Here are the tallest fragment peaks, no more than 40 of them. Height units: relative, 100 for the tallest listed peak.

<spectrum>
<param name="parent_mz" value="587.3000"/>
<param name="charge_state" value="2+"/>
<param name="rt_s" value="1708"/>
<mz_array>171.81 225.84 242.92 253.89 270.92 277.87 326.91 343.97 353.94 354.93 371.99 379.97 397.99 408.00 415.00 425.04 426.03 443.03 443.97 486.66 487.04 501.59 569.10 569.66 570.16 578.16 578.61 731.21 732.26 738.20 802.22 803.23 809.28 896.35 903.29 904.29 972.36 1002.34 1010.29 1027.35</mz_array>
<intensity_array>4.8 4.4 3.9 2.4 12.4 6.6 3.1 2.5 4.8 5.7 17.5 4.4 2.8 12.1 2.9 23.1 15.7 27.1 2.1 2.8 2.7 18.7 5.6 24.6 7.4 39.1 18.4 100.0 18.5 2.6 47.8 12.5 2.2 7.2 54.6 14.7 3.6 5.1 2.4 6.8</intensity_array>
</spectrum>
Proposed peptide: GNVTAPQEVMK, 99%
Modified residues: none | Chemical formula: C49H84N14O17S | Monoisotopic mass: 1172.5860 Da | Matched intensity: 80% | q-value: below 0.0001
Assignments:
m/z 171.81: b2
m/z 242.92: a3
m/z 253.89: b3-17
m/z 270.92: b3
m/z 277.87: y2
m/z 343.97: a4
m/z 353.94: b4-18
m/z 354.93: b4-17
m/z 371.99: b4
m/z 415.00: a5
m/z 425.04: b5-18
m/z 443.03: b5
m/z 443.97: b5 M+1
m/z 501.59: y9^2
m/z 578.16: prec-18^2
m/z 731.21: y6
m/z 732.26: y6 M+1
m/z 802.22: y7
m/z 803.23: y7 M+1
m/z 896.35: b9
m/z 903.29: y8
m/z 904.29: y8 M+1
m/z 1002.34: y9
m/z 1010.29: b10-17
m/z 1027.35: b10

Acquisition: organism=Rhizobium cf. leguminosarum. Conditions of this sample: material: whole cell lysate; treatment: sulfoquinovose. Enzyme: trypsin. Instrument: LTQ Orbitrap Elite; fragmentation: CID. Fragments were measured at unit resolution, so match them within 0.5 m/z.